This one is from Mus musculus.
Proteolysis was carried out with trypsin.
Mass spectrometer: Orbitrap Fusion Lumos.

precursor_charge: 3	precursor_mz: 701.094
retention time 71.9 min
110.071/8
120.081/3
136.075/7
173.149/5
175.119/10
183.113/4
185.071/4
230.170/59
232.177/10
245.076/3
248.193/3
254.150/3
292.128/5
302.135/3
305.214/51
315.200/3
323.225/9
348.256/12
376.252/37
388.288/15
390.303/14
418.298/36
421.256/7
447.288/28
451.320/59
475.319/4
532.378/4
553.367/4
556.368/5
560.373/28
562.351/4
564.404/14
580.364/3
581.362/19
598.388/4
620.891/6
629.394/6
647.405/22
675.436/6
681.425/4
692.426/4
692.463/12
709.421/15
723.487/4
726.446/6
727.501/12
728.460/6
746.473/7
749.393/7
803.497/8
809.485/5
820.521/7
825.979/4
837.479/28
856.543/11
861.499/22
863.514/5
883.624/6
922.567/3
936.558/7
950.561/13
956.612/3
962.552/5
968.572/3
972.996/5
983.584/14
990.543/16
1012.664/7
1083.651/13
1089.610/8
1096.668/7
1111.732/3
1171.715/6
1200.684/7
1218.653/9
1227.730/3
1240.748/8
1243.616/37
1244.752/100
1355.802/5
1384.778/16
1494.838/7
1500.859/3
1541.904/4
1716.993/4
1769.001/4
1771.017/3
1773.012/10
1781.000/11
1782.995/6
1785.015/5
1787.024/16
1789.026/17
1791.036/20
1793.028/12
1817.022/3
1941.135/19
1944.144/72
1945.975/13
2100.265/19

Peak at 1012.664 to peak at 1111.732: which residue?
Between the peaks lies a gap of 99.068, matching valine (V), for which the residue mass is 99.068.

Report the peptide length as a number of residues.
The peptide has 11 residues.

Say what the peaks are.
451.320 y1 +K[TMTpro], 883.624 y2 +K[TMTpro], 1012.664 y3 +E, 1111.732 y4 +V, 556.368 y4(2+), 620.891 y5(2+) +E, 1355.802 y6 +D, 1541.904 y8 +SV, 863.514 y10(2+) +AL, 376.252 b1 +[TMTpro]-A, 447.288 b2 +A, 560.373 b3 +L, 647.405 b4 +S, 746.473 b5 +V, 861.499 b6 +D, 990.543 b7 +E, 1089.610 b8 +V, 1218.653 b9 +E, 825.979 b10(2+) +K[TMTpro], 629.394 b4-H2O, 728.460 b5-H2O, 348.256 a1, 532.378 a3, 962.552 a7, 302.135 internal SVD, 305.214 tag ion

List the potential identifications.
[TMTpro]-AALSVDEVEK[TMTpro]K[TMTpro]
Confidence: high, 99%
Another precursor seems to contribute: [TMTpro]-LYGAQIK[TMTpro], 2+, precursor 700.94. Ions: 564.404 y2, 581.362 b2, 692.463 y3, 709.421 b4, 820.521 y5, 837.479 b5, 950.561 b6, 983.584 y6